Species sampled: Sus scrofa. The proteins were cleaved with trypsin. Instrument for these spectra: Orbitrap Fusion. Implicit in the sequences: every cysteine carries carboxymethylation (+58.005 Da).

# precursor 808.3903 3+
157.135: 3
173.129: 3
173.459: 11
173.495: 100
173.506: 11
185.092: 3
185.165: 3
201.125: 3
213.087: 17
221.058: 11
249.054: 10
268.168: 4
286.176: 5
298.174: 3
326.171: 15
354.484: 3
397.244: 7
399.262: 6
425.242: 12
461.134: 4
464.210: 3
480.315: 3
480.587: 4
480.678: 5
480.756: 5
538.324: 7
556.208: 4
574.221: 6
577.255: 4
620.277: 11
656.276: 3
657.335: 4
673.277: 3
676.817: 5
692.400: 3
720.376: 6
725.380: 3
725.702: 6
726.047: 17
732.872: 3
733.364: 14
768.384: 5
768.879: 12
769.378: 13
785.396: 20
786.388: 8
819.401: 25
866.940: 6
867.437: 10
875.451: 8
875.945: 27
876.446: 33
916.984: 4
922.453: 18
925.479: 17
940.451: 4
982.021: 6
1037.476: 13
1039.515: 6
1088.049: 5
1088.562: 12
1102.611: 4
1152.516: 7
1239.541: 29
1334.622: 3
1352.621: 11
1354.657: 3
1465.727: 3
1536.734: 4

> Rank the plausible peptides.
  CSPDLVLTALLSDN(deam)HGATYAFR (very strong)

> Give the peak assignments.
876.446,y16 2+ isotope
1239.541,y11
875.945,y16 2+
819.401,y15 2+
785.396,y7
922.453,y8
925.479,y17 2+
213.087,internal-PD
326.171,internal-PDL
733.364,y13 2+
1037.476,y9
769.378,y14 2+ isotope
768.879,y14 2+
425.242,internal-PDLV
1352.621,y12
221.058,a2
620.277,y11 2+
249.054,b2
867.437,y16-NH3 2+
1152.516,y10
538.324,internal-PDLVL
982.021,y18 2+
574.221,b5
1039.515,y19 2+
866.940,y16-H2O 2+
399.262,internal-LTAL
1088.049,y20 2+
676.817,y12 2+
286.176,internal-LTA
657.335,y5
461.134,b4
556.208,b5-H2O
1536.734,y14
268.168,internal-LTA-H2O
940.451,b9-H2O
673.277,b6
1465.727,y13
201.125,internal-LS
1334.622,y12-H2O
185.092,internal-SP
173.129,internal-LS-CO